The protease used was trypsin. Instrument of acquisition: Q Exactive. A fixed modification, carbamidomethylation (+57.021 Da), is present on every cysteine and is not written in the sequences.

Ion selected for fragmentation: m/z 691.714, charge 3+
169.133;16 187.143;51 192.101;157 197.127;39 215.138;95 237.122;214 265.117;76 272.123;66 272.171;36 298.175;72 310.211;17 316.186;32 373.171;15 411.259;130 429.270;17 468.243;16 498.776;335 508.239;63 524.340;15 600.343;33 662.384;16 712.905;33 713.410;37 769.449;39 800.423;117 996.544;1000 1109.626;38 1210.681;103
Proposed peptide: YTDGVLTLTIPVAEEAKPR
Match probability: 0.99
Also possible: none found
Modifications: none
Chemical formula: C93H153N23O30
Explained intensity: 91%
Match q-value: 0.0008
Precursor neutral mass: 2072.120 Da
Order taken from the database: Y1-T2, D3-V5, P11-V12, A13-E14, E15-K17, P18-R19
Interpreted peaks:
169.133;16 [int PV-CO] 187.143;51 [int LT-CO] 192.101;157 [unknown] 197.127;39 [int PV] 215.138;95 [int LT] 237.122;214 [a2] 265.117;76 [b2] 272.123;66 [int DGV] 272.171;36 [y2] 298.175;72 [int TLT-H2O] 310.211;17 [int IPV] 316.186;32 [int TLT] 373.171;15 [int TDGV] 411.259;130 [int TIPV] 429.270;17 [int LTLT] 468.243;16 [unknown] 498.776;335 [y9++] 508.239;63 [unknown] 524.340;15 [unknown] 600.343;33 [y5] 662.384;16 [y12++] 712.905;33 [y13++] 713.410;37 [y13++ M+1] 769.449;39 [y14++] 800.423;117 [y7] 996.544;1000 [y9] 1109.626;38 [y10] 1210.681;103 [y11]